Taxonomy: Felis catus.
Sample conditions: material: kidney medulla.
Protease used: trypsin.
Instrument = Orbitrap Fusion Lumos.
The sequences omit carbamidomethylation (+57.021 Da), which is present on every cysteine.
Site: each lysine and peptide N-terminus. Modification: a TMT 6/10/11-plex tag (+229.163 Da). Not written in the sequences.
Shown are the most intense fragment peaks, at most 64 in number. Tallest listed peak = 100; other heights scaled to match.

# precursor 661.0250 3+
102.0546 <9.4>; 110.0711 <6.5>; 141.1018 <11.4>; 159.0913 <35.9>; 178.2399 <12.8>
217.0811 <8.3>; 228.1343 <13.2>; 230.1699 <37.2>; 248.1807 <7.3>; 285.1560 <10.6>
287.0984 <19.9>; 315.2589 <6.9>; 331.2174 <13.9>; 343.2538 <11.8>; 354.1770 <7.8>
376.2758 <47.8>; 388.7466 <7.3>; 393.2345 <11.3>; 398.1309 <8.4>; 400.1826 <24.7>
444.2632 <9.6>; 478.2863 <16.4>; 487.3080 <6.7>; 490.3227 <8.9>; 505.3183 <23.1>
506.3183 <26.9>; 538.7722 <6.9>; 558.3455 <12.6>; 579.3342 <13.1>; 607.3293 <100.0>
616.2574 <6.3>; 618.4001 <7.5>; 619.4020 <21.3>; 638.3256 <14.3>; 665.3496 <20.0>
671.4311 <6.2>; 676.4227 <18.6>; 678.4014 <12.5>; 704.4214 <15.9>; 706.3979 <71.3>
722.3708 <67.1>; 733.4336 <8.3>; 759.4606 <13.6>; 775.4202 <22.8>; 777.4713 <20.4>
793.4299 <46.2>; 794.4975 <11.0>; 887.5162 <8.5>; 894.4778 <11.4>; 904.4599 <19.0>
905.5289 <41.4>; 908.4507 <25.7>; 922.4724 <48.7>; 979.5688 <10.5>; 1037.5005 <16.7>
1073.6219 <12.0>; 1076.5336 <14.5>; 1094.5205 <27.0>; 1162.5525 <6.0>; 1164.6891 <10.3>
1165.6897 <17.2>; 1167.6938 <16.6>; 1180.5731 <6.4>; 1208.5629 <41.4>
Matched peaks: 376.2758 y1 +K; 505.3183 y2 +E; 665.3496 y3 +C; 722.3708 y4 +G; 908.4507 y5 +W; 1076.5336 y7 +PA; 538.7722 y7++; 393.2345 b1 +Y; 506.3183 b2 +L; 619.4020 b3 +L; 676.4227 b4 +G; 777.4713 b5 +T; 905.5289 b6 +Q; 1073.6219 b8 +PA; 487.3080 y2-H2O; 759.4606 b5-H2O; 887.5162 b6-H2O; 102.0546 E immonium; 159.0913 W immonium; 230.1699 whole tag
Proposed peptide: YLLGTQPAWGCEK (confidence 99%)
Mods: only the fixed ones
Monoisotopic mass: 1980.0545 Da
Mass error: -0.7 ppm
Intensity explained: 37%
Cleavages seen: 11 of 12
Organism: Felis catus